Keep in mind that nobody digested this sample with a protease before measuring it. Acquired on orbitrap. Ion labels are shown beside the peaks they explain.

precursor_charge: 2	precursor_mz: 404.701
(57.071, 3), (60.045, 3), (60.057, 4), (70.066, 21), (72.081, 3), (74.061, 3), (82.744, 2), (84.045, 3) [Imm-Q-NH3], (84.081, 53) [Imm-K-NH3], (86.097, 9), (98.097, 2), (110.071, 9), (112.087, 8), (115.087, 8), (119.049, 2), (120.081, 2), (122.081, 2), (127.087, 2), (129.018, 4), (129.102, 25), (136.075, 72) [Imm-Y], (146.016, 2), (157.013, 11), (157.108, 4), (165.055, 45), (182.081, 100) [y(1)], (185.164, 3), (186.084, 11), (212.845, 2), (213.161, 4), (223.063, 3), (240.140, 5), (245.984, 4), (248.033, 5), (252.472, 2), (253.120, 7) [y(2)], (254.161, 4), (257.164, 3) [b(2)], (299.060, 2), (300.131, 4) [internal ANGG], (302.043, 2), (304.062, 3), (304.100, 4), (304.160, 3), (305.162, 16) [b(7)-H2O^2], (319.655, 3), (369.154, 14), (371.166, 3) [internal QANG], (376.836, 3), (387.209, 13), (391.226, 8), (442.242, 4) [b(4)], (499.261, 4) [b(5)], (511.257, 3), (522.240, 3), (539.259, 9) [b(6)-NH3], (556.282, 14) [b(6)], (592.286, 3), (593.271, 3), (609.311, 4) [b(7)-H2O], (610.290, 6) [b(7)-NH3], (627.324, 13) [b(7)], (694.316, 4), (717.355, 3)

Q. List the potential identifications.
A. KQANGGAY, probability 99%

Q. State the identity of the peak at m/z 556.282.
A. It is b(6) at m/z 556.282: the first 6 residues (KQANGG), charge 1+.

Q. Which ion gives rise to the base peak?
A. That peak, m/z 182.081, is y(1): the last residue (Y), charge 1+.

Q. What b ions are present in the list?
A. b2, b4, b5, b6 and b7.